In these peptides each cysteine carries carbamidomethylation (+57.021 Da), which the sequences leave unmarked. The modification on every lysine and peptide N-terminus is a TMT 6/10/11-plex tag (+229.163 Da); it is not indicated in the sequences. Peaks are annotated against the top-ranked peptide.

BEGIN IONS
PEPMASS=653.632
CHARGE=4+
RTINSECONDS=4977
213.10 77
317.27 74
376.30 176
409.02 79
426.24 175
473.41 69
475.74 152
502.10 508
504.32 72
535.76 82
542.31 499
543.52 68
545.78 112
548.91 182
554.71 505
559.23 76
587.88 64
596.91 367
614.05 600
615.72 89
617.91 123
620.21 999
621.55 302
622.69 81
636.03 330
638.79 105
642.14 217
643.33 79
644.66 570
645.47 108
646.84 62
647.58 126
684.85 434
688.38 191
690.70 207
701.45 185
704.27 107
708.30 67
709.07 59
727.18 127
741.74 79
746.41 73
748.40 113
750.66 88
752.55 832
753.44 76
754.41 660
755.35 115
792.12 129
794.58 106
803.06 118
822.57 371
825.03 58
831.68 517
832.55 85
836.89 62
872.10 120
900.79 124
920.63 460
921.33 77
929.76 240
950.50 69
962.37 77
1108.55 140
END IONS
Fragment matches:
b1	317.27
y1	376.30
b6^2	426.24
b7^2	475.74
y9^3	502.10
y10^3	535.76
b3	542.31
b9-18^2	545.78
b9^2 or y11^3	554.71
y6^2	596.91
y13^3	620.21
y4	688.38
y15^3	690.70
b12-18^2	701.45
y9^2	752.55
b5	754.41
b5 iso1	755.35
y10^2	803.06
y11^2	831.68
y12-18^2	872.10
y13^2	929.76
b7	950.50
b9	1108.55
Likeliest peptide: SPQPDPVGTPTIFKPQSK
Estimated probability: 99%
Other possibilities: none
Elemental formula: C111[13C]12H198N25[15N]3O33; Calculated monoisotopic mass: 2610.4990 Da; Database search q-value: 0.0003; Taxon: Homo sapiens; Observed mass: 2610.499 Da; Order not shown by the fragments: P2-Q3, P4-D5, P10-I12, F13-K14, P15-S17

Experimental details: Species of origin: Homo sapiens. Experimental condition: fraction: 18. Digest: trypsin. The mass spectrometer used was Orbitrap Fusion Lumos, with CID as the fragmentation method. Expect fragment mass errors of up to 0.5 m/z.